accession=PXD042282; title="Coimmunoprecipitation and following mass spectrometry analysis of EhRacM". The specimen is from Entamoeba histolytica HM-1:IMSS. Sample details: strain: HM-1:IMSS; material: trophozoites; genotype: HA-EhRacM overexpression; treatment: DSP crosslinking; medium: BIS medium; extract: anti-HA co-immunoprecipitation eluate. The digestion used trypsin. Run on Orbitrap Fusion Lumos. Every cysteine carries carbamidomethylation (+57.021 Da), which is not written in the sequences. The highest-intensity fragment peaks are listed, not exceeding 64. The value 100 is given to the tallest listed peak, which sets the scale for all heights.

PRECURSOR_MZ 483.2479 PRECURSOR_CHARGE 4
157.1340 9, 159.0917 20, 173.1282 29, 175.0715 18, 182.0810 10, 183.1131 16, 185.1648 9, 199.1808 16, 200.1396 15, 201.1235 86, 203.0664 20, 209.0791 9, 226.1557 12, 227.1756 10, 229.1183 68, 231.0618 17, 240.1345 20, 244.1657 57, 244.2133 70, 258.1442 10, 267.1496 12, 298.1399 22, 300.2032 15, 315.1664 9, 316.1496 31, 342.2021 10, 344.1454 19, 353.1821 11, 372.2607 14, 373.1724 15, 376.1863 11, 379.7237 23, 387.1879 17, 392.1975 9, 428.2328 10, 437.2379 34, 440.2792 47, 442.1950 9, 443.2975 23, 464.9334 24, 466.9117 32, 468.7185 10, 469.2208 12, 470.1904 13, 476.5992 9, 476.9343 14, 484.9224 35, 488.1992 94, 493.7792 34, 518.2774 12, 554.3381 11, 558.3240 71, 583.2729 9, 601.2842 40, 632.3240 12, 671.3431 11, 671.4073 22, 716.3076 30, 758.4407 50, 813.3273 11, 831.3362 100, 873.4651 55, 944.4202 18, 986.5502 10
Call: KEDDLDDLLDSLDAKPK [99%]
Calculated mass: 1928.9579 Da
Intensity explained: 74%
Bond coverage: 14 of 16
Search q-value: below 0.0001
Organism: Entamoeba histolytica
Peaks accounted for:
| m/z | ion |
|---|---|
| 244.1657 | y2 |
| 372.2607 | y3 |
| 443.2975 | y4 |
| 558.3240 | y5 |
| 671.4073 | y6 |
| 758.4407 | y7 |
| 379.7237 | y7^2 |
| 873.4651 | y8 |
| 437.2379 | y8^2 |
| 986.5502 | y9 |
| 493.7792 | y9^2 |
| 258.1442 | b2 |
| 373.1724 | b3 |
| 488.1992 | b4 |
| 601.2842 | b5 |
| 716.3076 | b6 |
| 831.3362 | b7 |
| 944.4202 | b8 |
| 226.1557 | y2-18 |
| 428.2328 | y8-18^2 |
| 240.1345 | b2-18 |
| 470.1904 | b4-18 |
| 583.2729 | b5-18 |
| 813.3273 | b7-18 |
| 173.1282 | int(SL-28) |
| 175.0715 | int(DS-28) |
| 183.1131 | int(SL-18) |
| 199.1808 | int(LL-28) |
| 200.1396 | int(AK) |
| 201.1235 | int(SL) |
| 203.0664 | int(DS) |
| 227.1756 | int(LL) |
| 229.1183 | int(DL) |
| 231.0618 | int(DD) |
| 298.1399 | int(LDS-18) |
| 315.1664 | int(DAK) |
| 316.1496 | int(LDS) |
| 342.2021 | int(DLL) |
| 344.1454 | int(DDL) |
| 387.1879 | int(SLDA) |